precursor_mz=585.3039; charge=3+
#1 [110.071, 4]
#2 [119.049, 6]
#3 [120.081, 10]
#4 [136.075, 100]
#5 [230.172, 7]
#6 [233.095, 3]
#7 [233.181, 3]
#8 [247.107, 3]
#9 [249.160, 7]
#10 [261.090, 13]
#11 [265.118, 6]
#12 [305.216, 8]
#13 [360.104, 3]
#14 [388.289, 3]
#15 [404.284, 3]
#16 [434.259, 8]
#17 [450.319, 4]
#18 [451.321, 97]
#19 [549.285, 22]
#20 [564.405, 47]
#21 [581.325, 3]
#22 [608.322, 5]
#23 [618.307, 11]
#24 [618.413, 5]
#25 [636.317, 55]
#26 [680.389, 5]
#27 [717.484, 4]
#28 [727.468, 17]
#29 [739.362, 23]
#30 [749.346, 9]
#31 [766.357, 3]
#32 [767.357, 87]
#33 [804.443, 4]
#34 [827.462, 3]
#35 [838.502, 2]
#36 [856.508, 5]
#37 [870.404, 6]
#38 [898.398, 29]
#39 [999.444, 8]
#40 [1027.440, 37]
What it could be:
- [+304.2071]-EDSMMEYLK[+304.2071], probability 0.99
PTMs: a TMTpro tag on the N-terminus and a TMTpro tag on K9; Elemental formula: C64[13C]14H126N12[15N]4O24S2; Calculated mass: 1752.8923 Da; Precursor error: -1.4 ppm; Matched intensity: 87%; Source protein: Radixin (RDX, P35241); Organism: Homo sapiens; Stretches of unproven order: none
Interpreted peaks: 136.075 imm(Y), 233.095 int(ME-CO), 261.090 int(ME), 305.216 intact tag, 434.259 b1, 451.321 y1, 549.285 b2, 564.405 y2, 608.322 a3, 618.307 b3-H2O, 636.317 b3, 727.468 y3, 739.362 a4, 749.346 b4-H2O, 767.357 b4, 838.502 y4-H2O, 856.508 y4, 870.404 a5, 898.398 b5, 999.444 a6, 1027.440 b6

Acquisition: Biological source: Homo sapiens. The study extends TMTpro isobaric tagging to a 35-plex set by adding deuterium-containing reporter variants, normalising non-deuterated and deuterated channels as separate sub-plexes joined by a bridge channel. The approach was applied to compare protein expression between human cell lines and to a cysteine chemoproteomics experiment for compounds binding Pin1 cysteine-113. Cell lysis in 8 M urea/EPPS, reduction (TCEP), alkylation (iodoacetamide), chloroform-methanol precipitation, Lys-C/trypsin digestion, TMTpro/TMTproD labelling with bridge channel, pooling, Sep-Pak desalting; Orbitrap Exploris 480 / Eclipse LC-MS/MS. The sample: material: cells. The digesting enzyme was trypsin. Ions fragmented via HCD.